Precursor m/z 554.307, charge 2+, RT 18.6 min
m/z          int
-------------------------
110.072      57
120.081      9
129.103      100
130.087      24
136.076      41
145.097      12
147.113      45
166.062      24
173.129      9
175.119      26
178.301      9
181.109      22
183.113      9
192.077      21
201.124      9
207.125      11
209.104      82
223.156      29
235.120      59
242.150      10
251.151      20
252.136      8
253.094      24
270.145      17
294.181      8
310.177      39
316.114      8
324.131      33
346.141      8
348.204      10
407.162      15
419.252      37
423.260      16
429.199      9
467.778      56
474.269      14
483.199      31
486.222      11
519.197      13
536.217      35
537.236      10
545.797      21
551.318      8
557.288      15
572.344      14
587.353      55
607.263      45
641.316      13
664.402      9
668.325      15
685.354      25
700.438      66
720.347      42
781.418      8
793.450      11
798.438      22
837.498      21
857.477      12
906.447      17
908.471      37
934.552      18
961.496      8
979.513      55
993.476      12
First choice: KADEIQIYK
How sure: 99%
Molecular formula: C50H82N12O16
Share of listed intensity explained: 35%
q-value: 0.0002
Neutral mass: 1106.599 Da
Assignments: y1-H2O = 129.10 | y1-NH3 = 130.09 | Y immonium = 136.08 | y1 = 147.11 | b2-NH3 = 183.11 | b5-H2O²⁺ = 270.15 | y2 = 310.18 | ADE internal = 316.11 | y3 = 423.26 | ADEI internal = 429.20 | DEIQ internal = 486.22 | prec-NH3²⁺ = 545.80 | y4 = 551.32 | b5 = 557.29 | y5 = 664.40 | b6-NH3 = 668.33 | b6 = 685.35 | b7-NH3 = 781.42 | y6 = 793.45 | b7 = 798.44 | y7 = 908.47 | b8 = 961.50 | y8 = 979.51

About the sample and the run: The digesting enzyme was trypsin. These are HCD spectra acquired on Orbitrap Fusion Lumos.